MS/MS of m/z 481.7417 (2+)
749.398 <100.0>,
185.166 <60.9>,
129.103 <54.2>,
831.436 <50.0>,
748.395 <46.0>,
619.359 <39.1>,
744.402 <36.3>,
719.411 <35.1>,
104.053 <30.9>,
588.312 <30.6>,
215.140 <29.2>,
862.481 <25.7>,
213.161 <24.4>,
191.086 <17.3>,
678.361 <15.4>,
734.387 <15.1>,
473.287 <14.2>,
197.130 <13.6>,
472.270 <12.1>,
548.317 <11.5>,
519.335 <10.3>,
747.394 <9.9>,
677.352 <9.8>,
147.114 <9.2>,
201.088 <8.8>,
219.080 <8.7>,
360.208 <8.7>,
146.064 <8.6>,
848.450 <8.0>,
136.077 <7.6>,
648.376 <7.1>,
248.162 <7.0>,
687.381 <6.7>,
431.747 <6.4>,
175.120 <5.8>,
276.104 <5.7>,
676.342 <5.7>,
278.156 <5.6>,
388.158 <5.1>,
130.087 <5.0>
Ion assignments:
mz,ion
175.120,y1
473.287,y4
588.312,y5
687.381,y6
744.402,y7
831.436,y8
219.080,b2
276.104,b3
191.086,a2
104.053,imm M
Proposed peptide: MSGVDLQGR
Assignment confidence: 99%
Modifications: none
Formula: C38H67N13O14S
Theoretical neutral mass: 961.4651 Da
Mass error: +3.9 ppm
Intensity explained: 25%
Cleavages seen: 6 of 8
Protein: Potassium-transporting ATPase ATP-binding subunit (kdpB, A0A8S0WQ34)
Location: 377-385
Observed mass: 961.469 Da

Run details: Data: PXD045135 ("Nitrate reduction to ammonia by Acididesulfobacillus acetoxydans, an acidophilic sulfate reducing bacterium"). Sample origin: Acididesulfobacillus acetoxydans. Conditions of this sample: strain: DSM 29876; material: cells; medium: anoxic basal medium with glycerol and yeast extract; time: mid-exponential phase; treatment: nitrate as electron acceptor (20 mM nitrate). The protein sample was treated with trypsin for digestion. Peptides were fragmented with HCD and the spectra were recorded on Orbitrap Exploris 480.